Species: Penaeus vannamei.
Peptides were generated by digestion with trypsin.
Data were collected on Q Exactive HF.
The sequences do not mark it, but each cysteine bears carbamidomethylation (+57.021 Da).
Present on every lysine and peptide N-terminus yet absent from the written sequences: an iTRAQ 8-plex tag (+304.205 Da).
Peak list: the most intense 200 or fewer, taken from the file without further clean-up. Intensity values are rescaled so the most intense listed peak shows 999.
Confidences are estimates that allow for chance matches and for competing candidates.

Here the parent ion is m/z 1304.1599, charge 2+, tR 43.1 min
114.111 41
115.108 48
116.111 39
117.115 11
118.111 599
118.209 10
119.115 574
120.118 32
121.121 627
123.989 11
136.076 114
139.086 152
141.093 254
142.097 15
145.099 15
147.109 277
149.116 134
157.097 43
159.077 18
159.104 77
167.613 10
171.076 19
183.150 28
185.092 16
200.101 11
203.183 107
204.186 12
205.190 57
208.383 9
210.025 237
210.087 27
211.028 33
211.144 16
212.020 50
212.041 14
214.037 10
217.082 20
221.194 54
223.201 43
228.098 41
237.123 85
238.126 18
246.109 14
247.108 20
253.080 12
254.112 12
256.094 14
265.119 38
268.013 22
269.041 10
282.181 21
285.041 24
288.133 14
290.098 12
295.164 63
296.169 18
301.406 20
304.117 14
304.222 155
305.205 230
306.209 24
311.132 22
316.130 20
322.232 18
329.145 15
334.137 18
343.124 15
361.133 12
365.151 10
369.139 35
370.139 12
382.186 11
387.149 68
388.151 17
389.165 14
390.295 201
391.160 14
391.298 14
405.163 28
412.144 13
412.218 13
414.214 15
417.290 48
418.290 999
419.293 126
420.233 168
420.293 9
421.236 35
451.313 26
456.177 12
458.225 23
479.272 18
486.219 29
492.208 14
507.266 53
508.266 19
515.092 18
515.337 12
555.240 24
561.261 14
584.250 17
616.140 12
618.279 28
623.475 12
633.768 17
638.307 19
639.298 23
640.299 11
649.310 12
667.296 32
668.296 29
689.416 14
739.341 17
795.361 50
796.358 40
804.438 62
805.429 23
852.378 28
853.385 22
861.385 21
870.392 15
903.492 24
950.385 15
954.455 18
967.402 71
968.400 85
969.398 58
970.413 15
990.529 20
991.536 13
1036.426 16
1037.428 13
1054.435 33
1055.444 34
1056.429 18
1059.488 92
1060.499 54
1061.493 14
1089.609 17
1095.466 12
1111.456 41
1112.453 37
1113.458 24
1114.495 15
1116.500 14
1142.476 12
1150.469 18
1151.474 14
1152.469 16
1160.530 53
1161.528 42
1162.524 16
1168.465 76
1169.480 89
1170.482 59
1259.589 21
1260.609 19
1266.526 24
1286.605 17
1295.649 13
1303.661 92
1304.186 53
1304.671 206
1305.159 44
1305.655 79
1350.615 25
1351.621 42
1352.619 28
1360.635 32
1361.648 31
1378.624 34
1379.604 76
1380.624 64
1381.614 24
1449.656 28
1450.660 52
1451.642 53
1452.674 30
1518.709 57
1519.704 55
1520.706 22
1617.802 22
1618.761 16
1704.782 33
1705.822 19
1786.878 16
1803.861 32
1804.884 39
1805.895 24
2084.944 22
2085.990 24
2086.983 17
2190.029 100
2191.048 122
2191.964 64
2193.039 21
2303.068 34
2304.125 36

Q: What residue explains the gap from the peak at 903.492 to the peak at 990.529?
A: The gap amounts to 87.037; the matching residue is serine (S) at residue mass 87.032.

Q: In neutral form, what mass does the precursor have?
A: Applying (m/z − 1.00728) × 2 yields 2606.305 Da.

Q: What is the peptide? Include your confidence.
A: LPSSDVSVGTTVTPTGWGRPSDS
Probability: 0.99

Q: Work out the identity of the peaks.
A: 418.29 = b1, 121.12 = reporter ion, 118.11 = reporter ion, 119.12 = reporter ion, 390.30 = a1, 419.29 = b1 iso1, 2191.05 = y22 iso1, 2190.03 = y22, 1059.49 = y10, 387.15 = y4-H2O, 804.44 = b5, 1518.71 = y15, 1519.70 = y15 iso1, 1060.50 = y10 iso1, 1160.53 = y11, 115.11 = reporter ion, 1161.53 = y11 iso1, 114.11 = reporter ion, 116.11 = reporter ion, 1704.78 = y17, 1360.64 = y13, 120.12 = reporter ion, 1803.86 = y18, 1361.65 = y13 iso1, 486.22 = internal-PSSDV, 405.16 = y4, 618.28 = y6, 903.49 = b6, 1617.80 = y16, 1520.71 = y15 iso2, 1259.59 = y12, 861.39 = y8, 990.53 = b7, 388.15 = y4-H2O iso1, 1089.61 = b8, 1786.88 = y18-NH3, 1162.52 = y11 iso2, 561.26 = y5, 389.17 = internal-SSDV, 391.30 = a1 iso1, 689.42 = b4, 1295.65 = precursor-NH3^2, 991.54 = b7 iso1, 515.34 = b2, 290.10 = y3-H2O, 117.12 = reporter ion, 420.29 = b1 iso2

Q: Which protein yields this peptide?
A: Chymotrypsin BI (Q00871), residues 153 to 175 (not unique: other genes encoding it, 1).

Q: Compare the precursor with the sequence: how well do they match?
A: Since the calculated m/z is 1304.1638, the error works out to -3.0 ppm.